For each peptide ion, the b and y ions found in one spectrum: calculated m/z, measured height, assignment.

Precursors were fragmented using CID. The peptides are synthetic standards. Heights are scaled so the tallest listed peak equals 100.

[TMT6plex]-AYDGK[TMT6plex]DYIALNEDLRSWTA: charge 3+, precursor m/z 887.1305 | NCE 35
• 301.207 — 3 (b1)
• 464.271 — 2 (b2)
• 497.292 — 3 (b5++)
• 554.806 — 59 (b6++)
• 579.298 — 36 (b3)
• 602.801 — 2 (y10++)
• 620.315 — 3 (y5)
• 636.319 — 19 (b4)
• 638.320 — 1 (y11++)
• 692.879 — 18 (b8++)
• 694.862 — 1 (y12++)
• 728.398 — 28 (b9++)
• 733.399 — 79 (y6)
• 776.394 — 9 (y13++)
• 784.940 — 16 (b10++)
• 833.907 — 14 (y14++)
• 841.961 — 34 (b11++)
• 848.426 — 21 (y7)
• 906.483 — 9 (b12++)
• 963.996 — 100 (b13++)
• 977.469 — 4 (y8)
• 993.577 — 3 (b5)
• 1012.536 — 3 (y15++)
• 1020.538 — 6 (b14++)
• 1041.047 — 58 (y16++)
• 1091.512 — 10 (y9)
• 1098.589 — 7 (b15++)
• 1108.604 — 4 (b6)
• 1142.105 — 2 (b16++)
• 1180.092 — 5 (y18++)
• 1204.596 — 6 (y10)
• 1235.144 — 3 (b17++)
• 1271.667 — 1 (b7)
• 1275.633 — 9 (y11)
• 1384.751 — 1 (b8)
• 1388.717 — 3 (y12)
• 1455.788 — 1 (b9)
• 1551.780 — 11 (y13)
• 1666.807 — 1 (y14)

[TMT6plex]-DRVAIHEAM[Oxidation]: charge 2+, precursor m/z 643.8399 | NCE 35
• 345.197 — 25 (b1)
• 461.277 — 38 (b6++)
• 503.192 — 25 (y4)
• 525.798 — 88 (b7++)
• 561.317 — 100 (b8++)
• 784.488 — 38 (b5)
• 921.547 — 12 (b6)
• 942.483 — 12 (y8)

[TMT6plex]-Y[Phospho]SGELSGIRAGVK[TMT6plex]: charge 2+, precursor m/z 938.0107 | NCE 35
• 376.276 — 81 (y1)
• 465.308 — 1 (y7++)
• 473.200 — 17 (b1)
• 475.344 — 8 (y2)
• 532.366 — 41 (y3)
• 560.232 — 8 (b2)
• 565.366 — 6 (y9++)
• 603.403 — 56 (y4)
• 617.253 — 7 (b3)
• 629.888 — 3 (y10++)
• 636.813 — 2 (b9++)
• 658.398 — 8 (y11++)
• 672.332 — 1 (b10++)
• 700.842 — 5 (b11++)
• 701.914 — 13 (y12++)
• 746.296 — 56 (b4)
• 750.376 — 17 (b12++)
• 759.504 — 48 (y5)
• 859.380 — 100 (b5)
• 872.588 — 19 (y6)
• 929.609 — 49 (y7)
• 946.412 — 3 (b6)
• 1003.434 — 5 (b7)
• 1016.641 — 41 (y8)
• 1116.518 — 22 (b8)
• 1129.725 — 55 (y9)
• 1258.768 — 8 (y10)
• 1272.619 — 43 (b9)
• 1315.790 — 20 (y11)
• 1343.656 — 32 (b10)
• 1400.677 — 10 (b11)
• 1402.822 — 25 (y12)
• 1499.746 — 58 (b12)

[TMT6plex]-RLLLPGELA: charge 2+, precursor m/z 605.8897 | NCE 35
• 203.139 — 1 (y2)
• 363.265 — 3 (b4++)
• 386.271 — 2 (b1)
• 411.792 — 4 (b5++)
• 440.303 — 4 (b6++)
• 486.256 — 20 (y5)
• 499.355 — 2 (b2)
• 504.824 — 100 (b7++)
• 561.366 — 67 (b8++)
• 599.340 — 3 (y6)
• 612.439 — 5 (b3)
• 725.523 — 32 (b4)
• 879.598 — 2 (b6)
• 1008.640 — 15 (b7)